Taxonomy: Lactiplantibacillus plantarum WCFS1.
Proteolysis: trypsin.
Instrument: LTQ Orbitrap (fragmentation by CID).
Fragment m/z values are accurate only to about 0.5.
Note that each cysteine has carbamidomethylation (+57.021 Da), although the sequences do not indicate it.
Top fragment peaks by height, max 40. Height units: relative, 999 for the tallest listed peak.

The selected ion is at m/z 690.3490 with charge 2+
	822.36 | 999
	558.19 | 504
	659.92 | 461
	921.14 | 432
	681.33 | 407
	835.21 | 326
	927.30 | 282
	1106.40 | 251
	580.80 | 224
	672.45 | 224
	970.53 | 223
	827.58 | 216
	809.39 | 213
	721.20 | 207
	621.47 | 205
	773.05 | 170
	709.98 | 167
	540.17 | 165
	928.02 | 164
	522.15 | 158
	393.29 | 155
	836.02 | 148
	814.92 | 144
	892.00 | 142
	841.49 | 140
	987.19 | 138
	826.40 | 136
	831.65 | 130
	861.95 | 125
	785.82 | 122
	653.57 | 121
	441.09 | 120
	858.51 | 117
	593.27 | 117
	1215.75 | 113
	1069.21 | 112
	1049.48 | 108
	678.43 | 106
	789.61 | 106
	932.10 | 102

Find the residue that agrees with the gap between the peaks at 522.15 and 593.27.
Gap of 71.12 observed, consistent with residue mass 71.04 for alanine (A).

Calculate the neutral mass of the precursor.
Result 1378.683 Da; calc: (m/z − 1.00728) × 2.

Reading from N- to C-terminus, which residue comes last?
K (lysine).

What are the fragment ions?
393.29	y3
522.15	y4
593.27	y5
721.20	y6
822.36	y7
921.14	y8
1049.48	y9
1106.40	y10
558.19	b6
987.19	b10
441.09	b5-H2O
540.17	b6-H2O
1069.21	b11-NH3
681.33	prec-H2O(2+)

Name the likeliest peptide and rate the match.
SDAGQVTQAEVFK
Probability correct: 99%

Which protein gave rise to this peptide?
Foldase protein PrsA 2 (prsA2, Q88T16), residues 31 to 43.

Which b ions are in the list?
b6 and b10.

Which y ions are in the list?
y3, y4, y5, y6, y7, y8, y9 and y10.